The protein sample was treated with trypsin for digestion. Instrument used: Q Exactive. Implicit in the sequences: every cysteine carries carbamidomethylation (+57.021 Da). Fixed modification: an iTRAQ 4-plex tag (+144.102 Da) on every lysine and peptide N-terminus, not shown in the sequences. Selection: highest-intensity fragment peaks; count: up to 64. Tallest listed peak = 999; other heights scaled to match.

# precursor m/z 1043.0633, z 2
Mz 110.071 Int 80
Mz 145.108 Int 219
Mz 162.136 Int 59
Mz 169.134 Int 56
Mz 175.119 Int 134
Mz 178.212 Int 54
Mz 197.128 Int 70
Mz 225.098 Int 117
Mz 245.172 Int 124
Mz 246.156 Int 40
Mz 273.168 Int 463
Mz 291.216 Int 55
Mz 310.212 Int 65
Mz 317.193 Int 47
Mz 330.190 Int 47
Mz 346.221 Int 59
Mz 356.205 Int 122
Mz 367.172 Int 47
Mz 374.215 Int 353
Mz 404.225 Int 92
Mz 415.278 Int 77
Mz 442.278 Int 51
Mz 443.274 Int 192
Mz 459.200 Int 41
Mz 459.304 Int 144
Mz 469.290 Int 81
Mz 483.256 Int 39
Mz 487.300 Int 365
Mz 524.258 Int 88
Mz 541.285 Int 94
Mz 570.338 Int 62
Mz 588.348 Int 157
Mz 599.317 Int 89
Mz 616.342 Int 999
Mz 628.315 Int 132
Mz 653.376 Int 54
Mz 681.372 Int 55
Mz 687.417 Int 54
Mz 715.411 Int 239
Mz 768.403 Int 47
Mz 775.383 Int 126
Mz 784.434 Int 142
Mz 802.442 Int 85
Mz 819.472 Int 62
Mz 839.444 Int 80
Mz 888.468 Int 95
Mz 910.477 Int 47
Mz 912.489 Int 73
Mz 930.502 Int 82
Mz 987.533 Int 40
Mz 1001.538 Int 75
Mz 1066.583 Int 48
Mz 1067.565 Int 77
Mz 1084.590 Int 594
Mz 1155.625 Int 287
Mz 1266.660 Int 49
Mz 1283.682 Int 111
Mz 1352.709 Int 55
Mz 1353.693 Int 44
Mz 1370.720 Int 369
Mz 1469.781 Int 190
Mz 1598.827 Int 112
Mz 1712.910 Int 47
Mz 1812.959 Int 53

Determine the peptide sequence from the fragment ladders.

The precursor m/z of 1043.0633 at charge 2+ translates to a neutral mass of 2084.112 Da.

y ladder, read from the C-terminal end, beginning with water plus a proton (19.018):
y1 175.119: +156.101 = R
y2 246.156: +71.037 = A
y3 317.193: +71.037 = A
y4 404.225: +87.032 = S
y5 541.285: +137.060 = H
y6 628.315: +87.030 = S
y7 775.383: +147.068 = F
y8 888.468: +113.085 = L/I
y9 987.533: +99.065 = V
y10 1084.590: +97.057 = P
y11 1155.625: +71.035 = A
y12 1283.682: +128.057 = Q
y13 1370.720: +87.038 = S
y14 1469.781: +99.061 = V
y15 1598.827: +129.046 = E
y17 1812.959: +214.132 = tentatively L/I + T, order unknown
Delta (MH+ - last y): 272.16 = Q with the terminal +144.10

b series | from N-terminus | start H+ (1.007):
b1 273.168: +272.161 = Q with the terminal +144.10
b2 374.215: +101.047 = T
b3 487.300: +113.085 = L/I
b4 616.342: +129.042 = E
b5 715.411: +99.069 = V
b6 802.442: +87.031 = S
b7 930.502: +128.060 = Q
b8 1001.538: +71.036 = A

The peptide that matches is QTLEVSQAPVIFSHSAAR, with a calculated mass of 2084.114 Da. Telling L from I takes more than these masses.

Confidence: firm
Peak identities:
175.119 y1
246.156 y2
317.193 y3
404.225 y4
541.285 y5
628.315 y6
775.383 y7
888.468 y8
987.533 y9
1084.590 y10
1155.625 y11
1283.682 y12
1370.720 y13
1469.781 y14
1598.827 y15
1812.959 y17
273.168 b1
374.215 b2
487.300 b3
616.342 b4
715.411 b5
802.442 b6
930.502 b7
1001.538 b8
524.258 y5-NH3
1066.583 y10-H2O
1067.565 y10-NH3
1266.660 y12-NH3
1352.709 y13-H2O
1353.693 y13-NH3
356.205 b2-H2O
469.290 b3-H2O
599.317 b4-NH3
784.434 b6-H2O
912.489 b7-H2O
245.172 a1
346.221 a2
459.304 a3
588.348 a4
687.417 a5
169.134 internal PV-CO
197.128 internal PV
225.098 internal SH
310.212 internal PVI
367.172 internal HSAA
459.200 internal FSHS
681.372 internal PVIFSH
110.071 imm(H)
145.108 tag ion